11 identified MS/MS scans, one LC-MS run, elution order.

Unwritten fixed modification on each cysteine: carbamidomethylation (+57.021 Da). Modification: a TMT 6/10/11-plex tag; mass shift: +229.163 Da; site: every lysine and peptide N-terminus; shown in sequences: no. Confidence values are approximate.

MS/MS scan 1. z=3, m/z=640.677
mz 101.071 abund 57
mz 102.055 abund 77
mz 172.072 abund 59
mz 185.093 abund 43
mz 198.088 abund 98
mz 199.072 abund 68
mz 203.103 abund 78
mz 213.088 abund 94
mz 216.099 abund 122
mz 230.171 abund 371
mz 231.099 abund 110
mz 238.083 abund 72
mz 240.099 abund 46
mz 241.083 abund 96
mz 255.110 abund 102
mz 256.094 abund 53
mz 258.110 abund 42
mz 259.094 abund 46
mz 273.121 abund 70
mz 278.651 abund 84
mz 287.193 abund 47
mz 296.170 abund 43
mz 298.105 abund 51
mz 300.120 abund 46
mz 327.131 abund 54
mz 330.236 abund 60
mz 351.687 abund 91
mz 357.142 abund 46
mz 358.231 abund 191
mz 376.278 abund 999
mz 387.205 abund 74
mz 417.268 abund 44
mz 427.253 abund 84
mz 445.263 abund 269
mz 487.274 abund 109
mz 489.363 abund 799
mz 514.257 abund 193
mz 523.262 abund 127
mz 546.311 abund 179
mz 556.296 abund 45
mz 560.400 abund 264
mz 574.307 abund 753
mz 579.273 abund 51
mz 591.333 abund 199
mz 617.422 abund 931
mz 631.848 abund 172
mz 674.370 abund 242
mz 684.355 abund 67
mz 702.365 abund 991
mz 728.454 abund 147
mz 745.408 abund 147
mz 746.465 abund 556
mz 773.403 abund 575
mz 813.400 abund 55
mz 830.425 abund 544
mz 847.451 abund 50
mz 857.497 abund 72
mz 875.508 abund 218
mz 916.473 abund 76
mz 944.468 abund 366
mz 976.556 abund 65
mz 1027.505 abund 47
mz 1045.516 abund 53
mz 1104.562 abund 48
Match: GASEQAGNTEEGALK (0.99)
Source protein: Methyl-accepting chemotaxis sensory transducer (Dhaf_4543, B8FWP6)
Fragment assignments: immonium Q at 101.071 | immonium E at 102.055 | internal GN at 172.072 | internal NT-H2O at 198.088 | internal TE-CO at 203.103 | internal TE-H2O at 213.088 | internal NT at 216.099 | whole tag at 230.171 | internal TE at 231.099 | internal EQ-H2O at 240.099 | internal EE-H2O at 241.083 | internal GNT-H2O at 255.110 | internal EQ at 258.110 | internal EE at 259.094 | internal GNT at 273.121 | b1 at 287.193 | a2 at 330.236 | b2 at 358.231 | y1 at 376.278 | a3 at 417.268 | b3-H2O at 427.253 | b3 at 445.263 | y2 at 489.363 | a4 at 546.311 | b4-H2O at 556.296 | y3 at 560.400 | b4 at 574.307 | y4 at 617.422 | a5 at 674.370 | b5-H2O at 684.355 | b5 at 702.365 | y5-H2O at 728.454 | a6 at 745.408 | y5 at 746.465 | b6 at 773.403 | b7-NH3 at 813.400 | b7 at 830.425 | y6-H2O at 857.497 | y6 at 875.508 | a8 at 916.473 | b8 at 944.468 | y7 at 976.556 | b9-H2O at 1027.505 | b9 at 1045.516

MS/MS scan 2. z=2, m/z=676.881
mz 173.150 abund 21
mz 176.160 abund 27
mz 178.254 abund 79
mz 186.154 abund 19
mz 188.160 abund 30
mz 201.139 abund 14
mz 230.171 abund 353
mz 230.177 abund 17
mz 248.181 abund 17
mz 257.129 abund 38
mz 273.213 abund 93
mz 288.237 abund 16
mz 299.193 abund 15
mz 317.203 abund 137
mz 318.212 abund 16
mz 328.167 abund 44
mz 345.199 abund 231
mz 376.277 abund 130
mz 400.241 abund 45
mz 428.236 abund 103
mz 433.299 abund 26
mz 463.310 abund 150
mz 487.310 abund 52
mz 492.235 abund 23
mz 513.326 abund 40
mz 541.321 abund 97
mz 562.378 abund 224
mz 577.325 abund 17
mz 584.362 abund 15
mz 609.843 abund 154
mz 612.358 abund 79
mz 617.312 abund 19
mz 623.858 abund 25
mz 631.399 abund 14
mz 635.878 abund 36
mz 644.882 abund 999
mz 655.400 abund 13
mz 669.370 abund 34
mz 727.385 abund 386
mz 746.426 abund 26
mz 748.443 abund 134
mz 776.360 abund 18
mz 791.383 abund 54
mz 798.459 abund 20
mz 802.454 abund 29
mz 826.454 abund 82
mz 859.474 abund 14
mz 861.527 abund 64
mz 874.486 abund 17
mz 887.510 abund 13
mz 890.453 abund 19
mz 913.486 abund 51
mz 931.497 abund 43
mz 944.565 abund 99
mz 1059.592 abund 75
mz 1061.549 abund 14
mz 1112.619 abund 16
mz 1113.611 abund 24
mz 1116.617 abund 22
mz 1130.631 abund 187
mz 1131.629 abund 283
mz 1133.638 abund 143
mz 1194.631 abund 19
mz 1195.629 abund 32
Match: DM[+15.9949]LADVSK (0.99)
Source protein: Nucleotidyl transferase AbiEii/AbiGii toxin family protein (Dhaf_4654, B8FXQ0)
Fragment assignments: whole tag at 230.171 | a1 at 317.203 | b1 at 345.199 | y1 at 376.277 | b2-CH4SO at 428.236 | y2 at 463.310 | b2 at 492.235 | b3-CH4SO at 541.321 | y3 at 562.378 | a3 at 577.325 | b4-CH4SO at 612.358 | parent-CH4SO 2+ at 644.882 | b5-CH4SO at 727.385 | y5 at 748.443 | b5 at 791.383 | b6-CH4SO at 826.454 | y6 at 861.527 | b6 at 890.453 | b7-CH4SO at 913.486 | y7-CH4SO at 944.565

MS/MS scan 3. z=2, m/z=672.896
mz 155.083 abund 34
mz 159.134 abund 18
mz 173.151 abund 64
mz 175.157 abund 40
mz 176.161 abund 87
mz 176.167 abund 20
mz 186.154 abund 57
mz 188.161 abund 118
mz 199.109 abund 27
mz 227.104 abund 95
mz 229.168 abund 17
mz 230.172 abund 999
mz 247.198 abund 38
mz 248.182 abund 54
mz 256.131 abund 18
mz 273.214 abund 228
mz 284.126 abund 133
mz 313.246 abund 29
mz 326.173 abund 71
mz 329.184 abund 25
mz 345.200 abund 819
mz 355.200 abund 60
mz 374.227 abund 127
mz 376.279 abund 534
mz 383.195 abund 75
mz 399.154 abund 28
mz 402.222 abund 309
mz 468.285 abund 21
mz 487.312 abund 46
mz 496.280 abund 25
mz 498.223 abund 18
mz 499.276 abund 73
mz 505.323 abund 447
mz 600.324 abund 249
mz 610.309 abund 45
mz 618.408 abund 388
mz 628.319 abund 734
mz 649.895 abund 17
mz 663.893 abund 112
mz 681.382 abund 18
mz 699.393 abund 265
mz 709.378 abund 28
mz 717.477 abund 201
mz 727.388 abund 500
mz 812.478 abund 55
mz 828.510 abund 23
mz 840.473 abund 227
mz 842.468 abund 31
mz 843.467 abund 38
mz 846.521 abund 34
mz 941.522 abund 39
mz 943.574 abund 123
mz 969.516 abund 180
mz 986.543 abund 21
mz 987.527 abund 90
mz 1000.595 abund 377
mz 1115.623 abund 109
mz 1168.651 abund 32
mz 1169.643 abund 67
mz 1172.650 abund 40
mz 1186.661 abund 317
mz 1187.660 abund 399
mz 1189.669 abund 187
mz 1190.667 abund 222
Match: DGPEVIEK (0.99)
Source protein: DNA-directed RNA polymerase subunit beta' (rpoC, Q250N9)
Fragment assignments: internal GP at 155.083 | internal PE-CO at 199.109 | internal PE at 227.104 | whole tag at 230.172 | internal GPE at 284.126 | internal PEV at 326.173 | b1 at 345.200 | a2 at 374.227 | y1 at 376.279 | internal GPEV at 383.195 | b2 at 402.222 | y2-H2O at 487.312 | b3 at 499.276 | y2 at 505.323 | a4 at 600.324 | b4-H2O at 610.309 | y3 at 618.408 | b4 at 628.319 | parent-H2O 2+ at 663.893 | a5 at 699.393 | b5-H2O at 709.378 | y4 at 717.477 | b5 at 727.388 | a6 at 812.478 | y5-H2O at 828.510 | b6 at 840.473 | y5 at 846.521 | a7 at 941.522 | y6 at 943.574 | b7 at 969.516 | y7 at 1000.595

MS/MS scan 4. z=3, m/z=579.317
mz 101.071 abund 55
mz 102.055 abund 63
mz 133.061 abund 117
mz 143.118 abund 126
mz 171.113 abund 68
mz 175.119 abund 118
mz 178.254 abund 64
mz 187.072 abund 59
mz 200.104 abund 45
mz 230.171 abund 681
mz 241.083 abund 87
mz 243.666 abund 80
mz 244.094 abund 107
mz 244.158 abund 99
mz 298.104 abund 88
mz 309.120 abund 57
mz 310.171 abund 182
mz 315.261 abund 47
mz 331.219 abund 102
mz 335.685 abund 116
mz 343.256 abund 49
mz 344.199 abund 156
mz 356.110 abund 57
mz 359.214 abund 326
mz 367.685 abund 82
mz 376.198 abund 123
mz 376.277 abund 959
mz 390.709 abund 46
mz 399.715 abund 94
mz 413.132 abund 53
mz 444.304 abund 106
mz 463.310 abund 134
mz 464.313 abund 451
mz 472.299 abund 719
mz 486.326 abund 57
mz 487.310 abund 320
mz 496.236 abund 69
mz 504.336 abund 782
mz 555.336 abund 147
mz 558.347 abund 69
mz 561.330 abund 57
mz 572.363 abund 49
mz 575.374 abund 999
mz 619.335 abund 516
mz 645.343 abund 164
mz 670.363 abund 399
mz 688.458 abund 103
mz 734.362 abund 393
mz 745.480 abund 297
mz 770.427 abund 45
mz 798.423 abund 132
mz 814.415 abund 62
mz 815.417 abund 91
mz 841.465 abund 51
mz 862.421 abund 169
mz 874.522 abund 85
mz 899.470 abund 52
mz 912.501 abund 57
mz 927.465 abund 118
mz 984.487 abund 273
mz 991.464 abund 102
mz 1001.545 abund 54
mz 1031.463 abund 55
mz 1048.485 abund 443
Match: ELM[+15.9949]DQEGLAQK (0.99)
Source protein: Chromosome partition protein Smc (smc, B8FRR8)
Fragment assignments: immonium Q at 101.071 | immonium E at 102.055 | internal GL-CO at 143.118 | internal GL at 171.113 | internal EG at 187.072 | internal AQ at 200.104 | whole tag at 230.171 | internal DQ at 244.094 | y2-NH3 2+ at 244.158 | a1 at 331.219 | b1 at 359.214 | y1 at 376.277 | a2 at 444.304 | b2 at 472.299 | y2-H2O at 486.326 | y2-NH3 at 487.310 | y2 at 504.336 | b3-CH4SO at 555.336 | y3-NH3 at 558.347 | y3 at 575.374 | b3 at 619.335 | b4-CH4SO at 670.363 | y4 at 688.458 | b4 at 734.362 | y5 at 745.480 | b5-CH4SO at 798.423 | b5 at 862.421 | y6 at 874.522 | b6-CH4SO at 927.465 | b7-CH4SO at 984.487 | b6 at 991.464 | b7-NH3 at 1031.463 | b7 at 1048.485

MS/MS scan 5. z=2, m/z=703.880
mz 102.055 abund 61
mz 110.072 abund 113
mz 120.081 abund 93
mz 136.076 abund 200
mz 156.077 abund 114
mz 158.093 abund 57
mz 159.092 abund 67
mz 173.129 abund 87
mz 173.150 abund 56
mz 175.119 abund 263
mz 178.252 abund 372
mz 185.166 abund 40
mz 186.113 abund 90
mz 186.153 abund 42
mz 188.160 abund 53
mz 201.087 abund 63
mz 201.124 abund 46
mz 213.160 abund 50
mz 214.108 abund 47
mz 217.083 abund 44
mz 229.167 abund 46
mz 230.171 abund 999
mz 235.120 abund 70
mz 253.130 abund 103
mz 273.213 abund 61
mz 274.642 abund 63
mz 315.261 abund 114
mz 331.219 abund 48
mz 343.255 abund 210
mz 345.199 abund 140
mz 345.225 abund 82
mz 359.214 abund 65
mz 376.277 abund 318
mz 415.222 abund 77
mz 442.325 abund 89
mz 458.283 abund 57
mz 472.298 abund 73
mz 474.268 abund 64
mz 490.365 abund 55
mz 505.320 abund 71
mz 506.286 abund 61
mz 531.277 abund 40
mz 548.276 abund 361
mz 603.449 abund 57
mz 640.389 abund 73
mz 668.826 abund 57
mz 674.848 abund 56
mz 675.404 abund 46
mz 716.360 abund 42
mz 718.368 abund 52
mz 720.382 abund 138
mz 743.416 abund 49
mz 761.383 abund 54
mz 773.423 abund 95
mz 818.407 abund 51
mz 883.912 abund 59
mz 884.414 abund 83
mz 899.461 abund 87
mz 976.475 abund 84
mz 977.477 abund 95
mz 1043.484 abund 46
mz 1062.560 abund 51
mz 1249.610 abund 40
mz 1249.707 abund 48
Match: DWANWEK (0.90)
Source protein: Chorismate synthase (aroC, B8FQ92)
Fragment assignments: immonium E at 102.055 | immonium W at 159.092 | whole tag at 230.171 | b1 at 345.199 | y1 at 376.277 | y2 at 505.320 | b2 at 531.277 | b4 at 716.360 | y6 at 1062.560

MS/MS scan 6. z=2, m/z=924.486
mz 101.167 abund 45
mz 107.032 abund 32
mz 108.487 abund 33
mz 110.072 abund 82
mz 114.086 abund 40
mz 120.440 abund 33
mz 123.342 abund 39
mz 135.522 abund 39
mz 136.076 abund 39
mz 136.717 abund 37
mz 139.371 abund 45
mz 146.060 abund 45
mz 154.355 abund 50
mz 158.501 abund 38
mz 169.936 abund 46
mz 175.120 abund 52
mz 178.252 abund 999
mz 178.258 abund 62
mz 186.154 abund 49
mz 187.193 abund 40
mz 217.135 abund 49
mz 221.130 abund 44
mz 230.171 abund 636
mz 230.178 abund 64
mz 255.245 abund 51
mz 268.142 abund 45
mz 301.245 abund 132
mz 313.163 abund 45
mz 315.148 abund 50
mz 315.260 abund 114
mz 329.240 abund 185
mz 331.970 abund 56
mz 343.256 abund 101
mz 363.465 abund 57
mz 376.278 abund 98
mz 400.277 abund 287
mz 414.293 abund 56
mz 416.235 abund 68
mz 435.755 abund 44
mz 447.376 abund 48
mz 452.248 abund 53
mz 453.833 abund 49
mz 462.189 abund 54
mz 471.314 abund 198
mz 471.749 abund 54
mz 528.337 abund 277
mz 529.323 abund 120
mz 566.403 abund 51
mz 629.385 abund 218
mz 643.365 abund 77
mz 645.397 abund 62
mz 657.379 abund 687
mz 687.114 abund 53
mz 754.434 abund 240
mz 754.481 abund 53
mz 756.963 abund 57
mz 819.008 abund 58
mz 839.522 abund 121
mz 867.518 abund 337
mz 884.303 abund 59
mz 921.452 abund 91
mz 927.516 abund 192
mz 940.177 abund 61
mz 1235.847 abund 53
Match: IADNYDPSFGYK (0.90)
Source protein: Protein DltD (Dhaf_0168, B8FZF3)
Fragment assignments: immonium Y at 136.076 | whole tag at 230.171 | a1 at 315.260 | b1 at 343.256 | y1 at 376.278 | b2 at 414.293 | b3 at 529.323 | b4 at 643.365 | b6 at 921.452 | y6 at 927.516

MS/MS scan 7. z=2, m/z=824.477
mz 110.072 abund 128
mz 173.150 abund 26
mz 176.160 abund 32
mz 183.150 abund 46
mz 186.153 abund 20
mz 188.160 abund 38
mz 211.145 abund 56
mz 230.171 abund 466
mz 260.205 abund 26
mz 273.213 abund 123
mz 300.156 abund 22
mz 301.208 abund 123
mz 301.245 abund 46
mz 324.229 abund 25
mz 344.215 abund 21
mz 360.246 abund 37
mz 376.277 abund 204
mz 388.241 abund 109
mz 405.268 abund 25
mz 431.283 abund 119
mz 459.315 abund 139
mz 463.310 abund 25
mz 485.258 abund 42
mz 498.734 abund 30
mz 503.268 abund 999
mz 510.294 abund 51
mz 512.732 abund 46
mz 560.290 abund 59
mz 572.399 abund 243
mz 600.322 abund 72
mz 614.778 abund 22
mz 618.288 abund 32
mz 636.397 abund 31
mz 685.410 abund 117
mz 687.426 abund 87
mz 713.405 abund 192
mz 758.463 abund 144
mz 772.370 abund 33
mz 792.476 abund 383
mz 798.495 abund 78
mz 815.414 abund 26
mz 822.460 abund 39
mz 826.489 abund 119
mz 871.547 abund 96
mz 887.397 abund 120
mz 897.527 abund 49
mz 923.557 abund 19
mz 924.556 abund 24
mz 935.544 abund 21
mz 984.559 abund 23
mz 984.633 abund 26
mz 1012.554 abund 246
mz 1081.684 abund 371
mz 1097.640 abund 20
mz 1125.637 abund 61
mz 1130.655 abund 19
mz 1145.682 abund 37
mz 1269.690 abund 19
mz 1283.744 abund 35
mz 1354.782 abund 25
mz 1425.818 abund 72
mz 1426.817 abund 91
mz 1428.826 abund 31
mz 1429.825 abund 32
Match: ASDPIIADLM[+15.9949]K (0.99)
Source protein: Methionine import ATP-binding protein MetN (metN, Q24QI5)
Fragment assignments: internal PI-CO at 183.150 | internal PI at 211.145 | whole tag at 230.171 | a1 at 273.213 | internal IAD at 300.156 | b1 at 301.208 | internal PII at 324.229 | a2 at 360.246 | y1 at 376.277 | b2 at 388.241 | y2-CH4SO at 459.315 | b3-H2O at 485.258 | b3 at 503.268 | internal PIIAD at 510.294 | y3-CH4SO at 572.399 | b4 at 600.322 | y3 at 636.397 | a5 at 685.410 | y4-CH4SO at 687.426 | b5 at 713.405 | y5-CH4SO at 758.463 | parent-CH4SO 2+ at 792.476 | a6 at 798.495 | y5 at 822.460 | b6 at 826.489 | y6-CH4SO at 871.547 | b7 at 897.527 | y6 at 935.544 | a8 at 984.559 | y7-CH4SO at 984.633 | b8 at 1012.554 | y8-CH4SO at 1081.684 | a9 at 1097.640 | b9 at 1125.637 | y8 at 1145.682 | y10-CH4SO at 1283.744

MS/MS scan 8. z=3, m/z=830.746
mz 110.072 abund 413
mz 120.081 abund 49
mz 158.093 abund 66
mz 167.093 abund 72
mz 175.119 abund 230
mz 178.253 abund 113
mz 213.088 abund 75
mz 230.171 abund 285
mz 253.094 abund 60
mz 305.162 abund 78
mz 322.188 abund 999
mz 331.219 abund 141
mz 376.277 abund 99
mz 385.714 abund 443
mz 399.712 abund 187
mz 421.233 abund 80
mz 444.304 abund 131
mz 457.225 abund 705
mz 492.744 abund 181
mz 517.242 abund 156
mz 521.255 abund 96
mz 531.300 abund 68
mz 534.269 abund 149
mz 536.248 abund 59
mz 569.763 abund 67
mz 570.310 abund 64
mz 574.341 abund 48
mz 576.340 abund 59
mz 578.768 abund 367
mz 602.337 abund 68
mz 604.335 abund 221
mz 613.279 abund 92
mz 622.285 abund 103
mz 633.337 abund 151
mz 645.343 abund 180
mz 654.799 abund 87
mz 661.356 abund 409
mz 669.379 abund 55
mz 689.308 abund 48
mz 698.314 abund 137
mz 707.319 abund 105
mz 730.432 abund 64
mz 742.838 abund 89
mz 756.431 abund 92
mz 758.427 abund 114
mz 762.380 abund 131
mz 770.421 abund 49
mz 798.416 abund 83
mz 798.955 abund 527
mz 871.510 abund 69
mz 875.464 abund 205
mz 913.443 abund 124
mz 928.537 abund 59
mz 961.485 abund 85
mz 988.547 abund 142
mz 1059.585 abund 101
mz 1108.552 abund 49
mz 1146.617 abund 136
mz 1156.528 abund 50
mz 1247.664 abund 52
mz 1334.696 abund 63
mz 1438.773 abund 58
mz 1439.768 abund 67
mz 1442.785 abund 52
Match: TICGHDAGDSTSALLEVPDFR (0.99)
Source protein: Glutamyl-tRNA(Gln) amidotransferase subunit A (gatA, B8FXM3)
Fragment assignments: immonium H at 110.072 | immonium F at 120.081 | y1-NH3 at 158.093 | y1 at 175.119 | internal PD at 213.088 | whole tag at 230.171 | internal HD at 253.094 | y2-NH3 at 305.162 | y2 at 322.188 | b1 at 331.219 | b5 2+ at 399.712 | b2 at 444.304 | b6 2+ at 457.225 | b7 2+ at 492.744 | y4-NH3 at 517.242 | b8 2+ at 521.255 | y4 at 534.269 | b9-H2O 2+ at 569.763 | a3 at 576.340 | b9 2+ at 578.768 | b3 at 604.335 | b10-H2O 2+ at 613.279 | b10 2+ at 622.285 | y5 at 633.337 | b4 at 661.356 | b12-H2O 2+ at 707.319 | b13-H2O 2+ at 742.838 | y6 at 762.380 | a5 at 770.421 | b5 at 798.416 | y7 at 875.464 | b6 at 913.443 | y8 at 988.547 | y9 at 1059.585 | y10 at 1146.617 | b9 at 1156.528 | y11 at 1247.664 | y12 at 1334.696

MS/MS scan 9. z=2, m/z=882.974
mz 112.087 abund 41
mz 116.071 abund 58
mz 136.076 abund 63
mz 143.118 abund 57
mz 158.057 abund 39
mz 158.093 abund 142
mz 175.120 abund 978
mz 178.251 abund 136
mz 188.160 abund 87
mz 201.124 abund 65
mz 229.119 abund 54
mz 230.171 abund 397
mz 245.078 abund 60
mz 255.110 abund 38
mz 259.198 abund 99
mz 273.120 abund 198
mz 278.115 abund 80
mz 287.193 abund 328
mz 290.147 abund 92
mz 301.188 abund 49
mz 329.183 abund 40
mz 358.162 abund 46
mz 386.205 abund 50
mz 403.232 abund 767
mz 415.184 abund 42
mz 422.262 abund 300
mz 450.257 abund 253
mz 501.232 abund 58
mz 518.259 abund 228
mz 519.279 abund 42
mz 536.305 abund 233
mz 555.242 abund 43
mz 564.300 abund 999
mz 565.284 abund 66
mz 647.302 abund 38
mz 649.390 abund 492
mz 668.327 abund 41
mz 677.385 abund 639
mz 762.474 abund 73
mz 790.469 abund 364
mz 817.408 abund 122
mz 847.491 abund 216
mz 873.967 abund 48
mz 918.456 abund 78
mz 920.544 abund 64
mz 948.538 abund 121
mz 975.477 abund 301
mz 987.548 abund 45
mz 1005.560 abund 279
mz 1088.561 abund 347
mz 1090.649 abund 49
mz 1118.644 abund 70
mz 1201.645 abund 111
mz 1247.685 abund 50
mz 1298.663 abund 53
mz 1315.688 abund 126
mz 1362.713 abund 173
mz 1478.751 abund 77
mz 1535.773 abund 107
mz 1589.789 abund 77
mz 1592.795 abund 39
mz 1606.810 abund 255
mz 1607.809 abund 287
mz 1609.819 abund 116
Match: GYNILGTGIEDIDR (0.99)
Source protein: Carbamoyl phosphate synthase large chain (carB, B8FT10)
Fragment assignments: immonium R-NH3 at 112.087 | immonium Y at 136.076 | y1-NH3 at 158.093 | y1 at 175.120 | internal DI-CO at 201.124 | internal DI at 229.119 | whole tag at 230.171 | internal ED at 245.078 | a1 at 259.198 | y2-NH3 at 273.120 | internal YN at 278.115 | b1 at 287.193 | y2 at 290.147 | internal LGTG at 329.183 | internal IED at 358.162 | y3-NH3 at 386.205 | y3 at 403.232 | internal GIED at 415.184 | a2 at 422.262 | b2 at 450.257 | y4-NH3 at 501.232 | y4 at 518.259 | a3 at 536.305 | b3 at 564.300 | y5 at 647.302 | a4 at 649.390 | b4 at 677.385 | a5 at 762.474 | b5 at 790.469 | y7 at 817.408 | b6 at 847.491 | parent-H2O 2+ at 873.967 | y8 at 918.456 | a7 at 920.544 | b7 at 948.538 | y9 at 975.477 | b8-H2O at 987.548 | b8 at 1005.560 | y10 at 1088.561 | a9 at 1090.649 | b9 at 1118.644 | y11 at 1201.645 | b10 at 1247.685 | y12-NH3 at 1298.663 | y12 at 1315.688 | b11 at 1362.713 | y13 at 1478.751

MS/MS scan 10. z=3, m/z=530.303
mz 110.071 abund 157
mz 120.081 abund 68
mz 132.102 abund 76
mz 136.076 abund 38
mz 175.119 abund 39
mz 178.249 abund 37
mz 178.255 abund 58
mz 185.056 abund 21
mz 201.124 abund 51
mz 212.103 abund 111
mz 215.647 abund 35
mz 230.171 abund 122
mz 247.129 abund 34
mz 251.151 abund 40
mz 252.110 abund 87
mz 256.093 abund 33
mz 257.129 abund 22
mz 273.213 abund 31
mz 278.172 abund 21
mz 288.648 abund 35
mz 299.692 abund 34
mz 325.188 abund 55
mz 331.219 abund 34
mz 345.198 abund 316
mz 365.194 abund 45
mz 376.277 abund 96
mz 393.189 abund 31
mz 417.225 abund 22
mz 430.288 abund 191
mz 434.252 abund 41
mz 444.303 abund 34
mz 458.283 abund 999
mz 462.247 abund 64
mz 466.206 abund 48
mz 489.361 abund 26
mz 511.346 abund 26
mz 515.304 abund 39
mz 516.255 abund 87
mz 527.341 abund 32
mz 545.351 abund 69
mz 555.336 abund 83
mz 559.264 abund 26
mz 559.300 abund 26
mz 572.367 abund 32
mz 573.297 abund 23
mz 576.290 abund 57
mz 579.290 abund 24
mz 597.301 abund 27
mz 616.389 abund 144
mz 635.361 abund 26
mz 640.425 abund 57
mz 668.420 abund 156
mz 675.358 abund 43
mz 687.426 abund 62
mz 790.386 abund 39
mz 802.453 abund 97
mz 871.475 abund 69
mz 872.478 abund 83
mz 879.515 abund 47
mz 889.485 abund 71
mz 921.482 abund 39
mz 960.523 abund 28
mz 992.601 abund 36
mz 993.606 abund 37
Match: DIPLPNLHNVDL (0.99)
Source protein: Colicin V production protein (Dhaf_4939, B8G0J7)
Fragment assignments: immonium H at 110.071 | y1 at 132.102 | internal PN at 212.103 | whole tag at 230.171 | y2 at 247.129 | internal LH at 251.151 | internal HN at 252.110 | internal LPN at 325.188 | b1 at 345.198 | internal NLH at 365.194 | a2 at 430.288 | b2 at 458.283 | internal PNLH at 462.247 | internal HNVD at 466.206 | a3 at 527.341 | b3 at 555.336 | internal PNLHN at 576.290 | y5-H2O at 579.290 | y5 at 597.301 | a4 at 640.425 | b4 at 668.420 | internal PNLHNV at 675.358 | b6 at 879.515 | y8 at 921.482 | b7 at 992.601 | b7 M+1 at 993.606

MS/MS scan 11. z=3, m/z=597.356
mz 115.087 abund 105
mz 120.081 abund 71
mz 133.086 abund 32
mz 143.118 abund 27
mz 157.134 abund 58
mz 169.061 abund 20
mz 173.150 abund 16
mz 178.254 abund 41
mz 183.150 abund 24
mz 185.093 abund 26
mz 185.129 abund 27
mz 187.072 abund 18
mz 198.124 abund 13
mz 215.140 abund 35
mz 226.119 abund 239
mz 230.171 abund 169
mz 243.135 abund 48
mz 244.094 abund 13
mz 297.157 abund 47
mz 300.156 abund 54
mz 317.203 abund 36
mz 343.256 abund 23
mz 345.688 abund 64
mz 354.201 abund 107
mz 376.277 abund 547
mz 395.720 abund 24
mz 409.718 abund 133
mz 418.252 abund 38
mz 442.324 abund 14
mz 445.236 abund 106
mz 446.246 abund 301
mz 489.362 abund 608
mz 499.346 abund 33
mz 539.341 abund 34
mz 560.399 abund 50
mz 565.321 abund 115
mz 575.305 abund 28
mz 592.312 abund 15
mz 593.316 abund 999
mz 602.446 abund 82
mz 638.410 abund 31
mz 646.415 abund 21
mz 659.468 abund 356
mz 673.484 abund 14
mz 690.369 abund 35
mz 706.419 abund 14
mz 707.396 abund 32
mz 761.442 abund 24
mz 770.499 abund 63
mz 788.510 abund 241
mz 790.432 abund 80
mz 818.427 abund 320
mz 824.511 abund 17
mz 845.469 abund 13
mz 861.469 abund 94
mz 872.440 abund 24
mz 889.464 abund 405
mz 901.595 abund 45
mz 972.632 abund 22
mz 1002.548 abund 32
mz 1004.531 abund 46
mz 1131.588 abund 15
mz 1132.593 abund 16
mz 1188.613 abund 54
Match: SEFPQAIEGILK (0.99)
Source protein: D-lactate dehydrogenase (Cytochrome) (Dhaf_4382, B8FVI5)
Fragment assignments: immonium F at 120.081 | internal AI-CO at 157.134 | internal EG-H2O at 169.061 | internal AI at 185.129 | internal EG at 187.072 | internal PQ-CO at 198.124 | internal IE-CO at 215.140 | internal PQ at 226.119 | whole tag at 230.171 | internal IE at 243.135 | internal PQA at 297.157 | internal IEG at 300.156 | b1 at 317.203 | y1 at 376.277 | a2 at 418.252 | b2 at 446.246 | y2 at 489.362 | a3 at 565.321 | b3-H2O at 575.305 | b3 at 593.316 | y3 at 602.446 | y4 at 659.468 | b4 at 690.369 | y5-H2O at 770.499 | y5 at 788.510 | a5 at 790.432 | b5 at 818.427 | a6 at 861.469 | b6-NH3 at 872.440 | b6 at 889.464 | y6 at 901.595 | y7 at 972.632 | b7 at 1002.548 | b8 at 1131.588 | b8 M+1 at 1132.593 | b9 at 1188.613

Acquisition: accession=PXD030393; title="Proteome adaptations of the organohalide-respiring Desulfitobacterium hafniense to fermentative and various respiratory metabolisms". The sample was obtained from Desulfitobacterium hafniense DCB-2. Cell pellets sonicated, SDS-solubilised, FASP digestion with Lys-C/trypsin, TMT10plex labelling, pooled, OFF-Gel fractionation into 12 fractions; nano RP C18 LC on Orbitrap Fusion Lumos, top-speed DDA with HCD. Sample conditions: strain: DCB-2; material: cells; extract: OFF-Gel peptide fraction; fraction: 01. The enzyme used for digestion was trypsin. Precursors were fragmented using HCD; instrument: Orbitrap Fusion Lumos.